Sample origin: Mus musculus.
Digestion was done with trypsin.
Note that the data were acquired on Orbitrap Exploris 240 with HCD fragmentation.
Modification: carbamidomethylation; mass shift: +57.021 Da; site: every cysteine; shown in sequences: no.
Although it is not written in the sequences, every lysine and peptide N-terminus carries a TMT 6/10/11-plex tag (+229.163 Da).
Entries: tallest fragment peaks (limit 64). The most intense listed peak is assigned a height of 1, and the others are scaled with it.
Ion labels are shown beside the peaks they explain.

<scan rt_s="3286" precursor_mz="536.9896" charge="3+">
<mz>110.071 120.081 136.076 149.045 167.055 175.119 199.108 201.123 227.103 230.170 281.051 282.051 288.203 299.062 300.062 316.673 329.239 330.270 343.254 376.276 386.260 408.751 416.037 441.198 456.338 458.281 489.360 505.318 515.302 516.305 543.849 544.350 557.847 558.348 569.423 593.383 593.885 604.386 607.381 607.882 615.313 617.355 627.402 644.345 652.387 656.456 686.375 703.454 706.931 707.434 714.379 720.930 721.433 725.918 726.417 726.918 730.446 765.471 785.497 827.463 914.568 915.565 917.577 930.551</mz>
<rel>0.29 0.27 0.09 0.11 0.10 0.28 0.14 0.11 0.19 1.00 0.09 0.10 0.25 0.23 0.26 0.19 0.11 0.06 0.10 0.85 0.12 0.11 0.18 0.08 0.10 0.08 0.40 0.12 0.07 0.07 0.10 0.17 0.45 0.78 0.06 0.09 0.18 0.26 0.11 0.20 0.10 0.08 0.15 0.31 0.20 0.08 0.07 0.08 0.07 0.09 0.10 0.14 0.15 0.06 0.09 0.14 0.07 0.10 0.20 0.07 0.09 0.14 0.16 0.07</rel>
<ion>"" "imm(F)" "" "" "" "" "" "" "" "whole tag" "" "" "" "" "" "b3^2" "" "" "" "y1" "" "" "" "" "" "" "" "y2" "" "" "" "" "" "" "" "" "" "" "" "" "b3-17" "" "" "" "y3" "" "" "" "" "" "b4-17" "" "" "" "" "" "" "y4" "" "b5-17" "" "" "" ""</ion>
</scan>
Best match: MRDVILFEK [high]
Mods: only the fixed ones
Calculated monoisotopic mass: 1607.9475 Da
Precursor error: -0.3 ppm
Apparently also in the isolation window: VEGEIKVPEVDIK (4+), giving b2 458.281; y2 489.360; b3 515.302; y3 604.386; b4 644.345; y4 703.454